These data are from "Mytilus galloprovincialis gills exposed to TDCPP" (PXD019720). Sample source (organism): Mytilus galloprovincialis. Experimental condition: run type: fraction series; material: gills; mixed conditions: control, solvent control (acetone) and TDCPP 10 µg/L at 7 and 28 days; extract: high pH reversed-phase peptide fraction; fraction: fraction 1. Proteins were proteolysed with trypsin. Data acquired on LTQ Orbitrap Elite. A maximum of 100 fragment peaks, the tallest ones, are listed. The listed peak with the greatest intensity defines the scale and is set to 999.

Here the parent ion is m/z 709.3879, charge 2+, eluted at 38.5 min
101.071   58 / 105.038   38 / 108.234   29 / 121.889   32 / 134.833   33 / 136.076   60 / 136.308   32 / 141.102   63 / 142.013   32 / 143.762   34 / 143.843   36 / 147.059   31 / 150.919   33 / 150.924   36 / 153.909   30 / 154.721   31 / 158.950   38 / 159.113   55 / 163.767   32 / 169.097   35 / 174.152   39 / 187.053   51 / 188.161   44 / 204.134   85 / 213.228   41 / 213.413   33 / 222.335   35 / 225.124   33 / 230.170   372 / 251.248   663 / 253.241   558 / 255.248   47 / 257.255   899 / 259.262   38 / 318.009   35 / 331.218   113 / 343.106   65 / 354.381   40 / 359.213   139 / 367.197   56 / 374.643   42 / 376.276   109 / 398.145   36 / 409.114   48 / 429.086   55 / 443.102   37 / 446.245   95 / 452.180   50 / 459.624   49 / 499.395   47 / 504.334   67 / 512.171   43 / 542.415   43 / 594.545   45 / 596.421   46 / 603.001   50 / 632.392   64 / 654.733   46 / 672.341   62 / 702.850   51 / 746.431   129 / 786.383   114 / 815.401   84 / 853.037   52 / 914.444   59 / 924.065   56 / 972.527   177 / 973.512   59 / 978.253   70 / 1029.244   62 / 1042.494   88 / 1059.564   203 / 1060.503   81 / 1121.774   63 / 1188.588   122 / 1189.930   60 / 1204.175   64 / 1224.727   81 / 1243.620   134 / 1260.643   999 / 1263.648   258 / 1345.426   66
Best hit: (tmt)-ESPENQQK(tmt) (firm)
Mods: a TMT 6/10/11-plex tag on the N-terminus and a TMT 6/10/11-plex tag on K8
Chemical formula: C54[13C]8H102N14[15N]2O21
Share of listed intensity explained: 22%
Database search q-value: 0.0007
Source protein: RRM domain-containing protein (MGAL_10B085286, A0A8B6DTR2)
Species: Mytilus galloprovincialis
Order not fixed by the main ion series: P3-E4
Matched peaks: imm Q (101.07); whole tag (230.17); a1+ (331.22); b1+ (359.21); y1+ (376.28); b2+ (446.25); y2+ (504.33); y3+ (632.39); b4+ (672.34); y4+ (746.43); b5+ (786.38); b6+ (914.44); y6+ (972.53); b7+ (1042.49); y7+ (1059.56)